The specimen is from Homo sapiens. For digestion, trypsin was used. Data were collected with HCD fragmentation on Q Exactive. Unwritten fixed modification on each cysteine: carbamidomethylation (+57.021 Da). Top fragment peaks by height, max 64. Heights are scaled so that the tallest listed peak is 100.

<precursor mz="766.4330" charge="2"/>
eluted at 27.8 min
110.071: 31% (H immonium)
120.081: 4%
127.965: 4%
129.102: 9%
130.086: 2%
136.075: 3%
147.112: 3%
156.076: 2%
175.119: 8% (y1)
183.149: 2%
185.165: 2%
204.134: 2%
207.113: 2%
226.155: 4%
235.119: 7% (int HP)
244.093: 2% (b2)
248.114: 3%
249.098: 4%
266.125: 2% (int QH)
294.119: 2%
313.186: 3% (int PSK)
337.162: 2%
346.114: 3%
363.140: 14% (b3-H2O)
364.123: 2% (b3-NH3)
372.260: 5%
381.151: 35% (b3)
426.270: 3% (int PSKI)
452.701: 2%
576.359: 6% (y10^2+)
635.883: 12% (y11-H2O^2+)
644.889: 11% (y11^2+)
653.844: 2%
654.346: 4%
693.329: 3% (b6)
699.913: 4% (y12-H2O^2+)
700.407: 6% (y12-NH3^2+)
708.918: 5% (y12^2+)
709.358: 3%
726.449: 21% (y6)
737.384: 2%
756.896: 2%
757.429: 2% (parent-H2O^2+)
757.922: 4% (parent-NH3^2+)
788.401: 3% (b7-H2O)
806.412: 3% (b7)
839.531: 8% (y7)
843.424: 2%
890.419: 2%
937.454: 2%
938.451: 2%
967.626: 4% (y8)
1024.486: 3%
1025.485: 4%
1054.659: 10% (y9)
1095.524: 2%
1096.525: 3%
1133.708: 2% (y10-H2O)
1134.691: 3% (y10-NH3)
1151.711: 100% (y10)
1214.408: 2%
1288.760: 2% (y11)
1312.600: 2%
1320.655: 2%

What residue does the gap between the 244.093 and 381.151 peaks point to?
Difference 137.058, in line with histidine (H) (residue mass 137.059).

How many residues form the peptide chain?
Length: 13 residues.

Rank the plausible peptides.
1. DQHPSKIPVIIER, 0.99

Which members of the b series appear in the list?
b2, b3, b6 and b7.

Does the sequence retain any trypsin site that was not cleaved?
Uncut after K6; total 1.

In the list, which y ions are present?
y1, y6, y7, y8, y9, y10, y11 and y12.

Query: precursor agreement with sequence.
The mass error is -0.2 ppm, as the calculated m/z is 766.4332.